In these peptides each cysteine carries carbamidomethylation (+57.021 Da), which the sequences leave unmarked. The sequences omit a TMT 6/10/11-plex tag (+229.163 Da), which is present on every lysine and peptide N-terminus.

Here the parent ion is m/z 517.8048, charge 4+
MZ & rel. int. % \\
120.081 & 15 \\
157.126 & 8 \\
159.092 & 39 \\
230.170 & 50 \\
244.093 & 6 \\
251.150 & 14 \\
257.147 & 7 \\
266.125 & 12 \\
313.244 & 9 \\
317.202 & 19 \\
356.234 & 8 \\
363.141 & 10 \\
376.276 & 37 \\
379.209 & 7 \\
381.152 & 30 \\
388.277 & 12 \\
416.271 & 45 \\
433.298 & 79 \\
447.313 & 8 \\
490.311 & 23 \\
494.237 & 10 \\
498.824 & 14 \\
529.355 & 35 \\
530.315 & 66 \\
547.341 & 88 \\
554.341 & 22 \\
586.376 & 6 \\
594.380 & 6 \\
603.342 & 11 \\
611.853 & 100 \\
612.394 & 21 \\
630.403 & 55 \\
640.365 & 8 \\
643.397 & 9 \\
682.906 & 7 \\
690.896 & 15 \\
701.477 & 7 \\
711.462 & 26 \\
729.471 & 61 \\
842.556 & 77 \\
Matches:
  SVLTVLHQDWLNGK (99%)
Formula: C89[13C]8H156N22[15N]2O25
Error: +0.9 ppm
Backbone bonds with an ion: 12 of 13
Cleavage: one end was not made by the enzyme
Explained peaks:
611.85 → b9 2+
547.34 → y3
433.30 → y2
842.56 → b6
530.32 → y3-NH3
729.47 → b5
630.40 → b4
230.17 → cleaved tag
416.27 → b2
159.09 → Imm-W
376.28 → y1
529.36 → b3
381.15 → internal HQD
711.46 → b5-H2O
490.31 → b7 2+
554.34 → b8 2+
612.39 → b4-H2O
317.20 → b1
251.15 → internal LH
266.13 → internal HQ
388.28 → a2
603.34 → b9-NH3 2+
494.24 → internal LHQD
643.40 → y4-NH3
701.48 → a5
379.21 → internal LHQ
244.09 → internal QD

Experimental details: Sample origin: Homo sapiens. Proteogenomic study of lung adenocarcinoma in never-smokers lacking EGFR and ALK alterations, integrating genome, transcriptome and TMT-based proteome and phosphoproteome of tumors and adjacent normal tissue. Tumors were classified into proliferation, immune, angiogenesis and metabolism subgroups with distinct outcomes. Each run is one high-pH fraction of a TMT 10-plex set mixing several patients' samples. Sample conditions: material: lung tissue; clinical group: never-smoker lung adenocarcinoma without EGFR or ALK alteration; extract: tryptic peptides, high-pH reversed-phase fraction, global proteome; fraction: 13. Peptides were generated by digestion with trypsin. The instrument was Q Exactive, and the fragmentation method was HCD.